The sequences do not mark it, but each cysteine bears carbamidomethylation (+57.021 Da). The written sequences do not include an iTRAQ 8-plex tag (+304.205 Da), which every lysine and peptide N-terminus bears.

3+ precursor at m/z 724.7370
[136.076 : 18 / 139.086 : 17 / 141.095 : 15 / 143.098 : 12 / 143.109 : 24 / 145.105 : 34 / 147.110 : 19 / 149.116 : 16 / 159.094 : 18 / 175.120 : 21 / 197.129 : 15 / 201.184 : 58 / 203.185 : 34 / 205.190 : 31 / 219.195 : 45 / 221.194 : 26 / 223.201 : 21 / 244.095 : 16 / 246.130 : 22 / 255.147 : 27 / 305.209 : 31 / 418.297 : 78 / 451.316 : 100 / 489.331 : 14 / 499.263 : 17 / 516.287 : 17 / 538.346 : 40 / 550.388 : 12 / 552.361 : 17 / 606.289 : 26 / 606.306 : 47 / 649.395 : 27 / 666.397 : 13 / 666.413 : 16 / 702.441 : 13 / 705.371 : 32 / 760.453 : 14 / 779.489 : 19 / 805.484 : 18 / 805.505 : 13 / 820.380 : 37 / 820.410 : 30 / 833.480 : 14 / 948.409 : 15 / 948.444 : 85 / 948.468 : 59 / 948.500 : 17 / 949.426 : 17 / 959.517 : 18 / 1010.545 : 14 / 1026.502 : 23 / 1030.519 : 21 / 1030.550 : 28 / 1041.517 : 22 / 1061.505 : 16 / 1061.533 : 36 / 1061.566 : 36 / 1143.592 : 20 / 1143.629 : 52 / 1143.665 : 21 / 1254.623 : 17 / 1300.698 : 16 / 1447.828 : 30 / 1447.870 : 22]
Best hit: LSSGFDDIDLPSAVK
Match confidence: 99%
Mods: only the fixed ones | Molecular formula: C83[13C]14H158N22[15N]2O31 | Calculated monoisotopic mass: 2171.1935 Da | Bond coverage: 7 of 14 | Neutral mass: 2171.189 Da | Order not fixed by the main ion series: S2-G4, F5-D7, I8-D9, P11-A13
Explained peaks:
[136.076 : 18 [unknown] / 139.086 : 17 [unknown] / 141.095 : 15 [unknown] / 143.098 : 12 [unknown] / 143.109 : 24 [unknown] / 145.105 : 34 [unknown] / 147.110 : 19 [unknown] / 149.116 : 16 [unknown] / 159.094 : 18 [unknown] / 175.120 : 21 [unknown] / 197.129 : 15 [unknown] / 201.184 : 58 [unknown] / 203.185 : 34 [unknown] / 205.190 : 31 [unknown] / 219.195 : 45 [unknown] / 221.194 : 26 [unknown] / 223.201 : 21 [unknown] / 244.095 : 16 [unknown] / 246.130 : 22 [unknown] / 255.147 : 27 [unknown] / 305.209 : 31 [unknown] / 418.297 : 78 [b1+] / 451.316 : 100 [y1+] / 489.331 : 14 [unknown] / 499.263 : 17 [unknown] / 516.287 : 17 [unknown] / 538.346 : 40 [unknown] / 550.388 : 12 [y2+] / 552.361 : 17 [unknown] / 606.289 : 26 [unknown] / 606.306 : 47 [unknown] / 649.395 : 27 [b4+] / 666.397 : 13 [unknown] / 666.413 : 16 [unknown] / 702.441 : 13 [unknown] / 705.371 : 32 [unknown] / 760.453 : 14 [unknown] / 779.489 : 19 [unknown] / 805.484 : 18 [unknown] / 805.505 : 13 [y5+] / 820.380 : 37 [unknown] / 820.410 : 30 [unknown] / 833.480 : 14 [unknown] / 948.409 : 15 [unknown] / 948.444 : 85 [unknown] / 948.468 : 59 [unknown] / 948.500 : 17 [unknown] / 949.426 : 17 [unknown] / 959.517 : 18 [unknown] / 1010.545 : 14 [unknown] / 1026.502 : 23 [b7+] / 1030.519 : 21 [unknown] / 1030.550 : 28 [unknown] / 1041.517 : 22 [unknown] / 1061.505 : 16 [unknown] / 1061.533 : 36 [unknown] / 1061.566 : 36 [unknown] / 1143.592 : 20 [unknown] / 1143.629 : 52 [unknown] / 1143.665 : 21 [unknown] / 1254.623 : 17 [b9+] / 1300.698 : 16 [unknown] / 1447.828 : 30 [unknown] / 1447.870 : 22 [unknown]]

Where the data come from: The specimen is from Felis catus. Conditions of this sample: time: 7 days post-infection. Protease used: trypsin. Measurements were performed with TripleTOF 5600 as the instrument.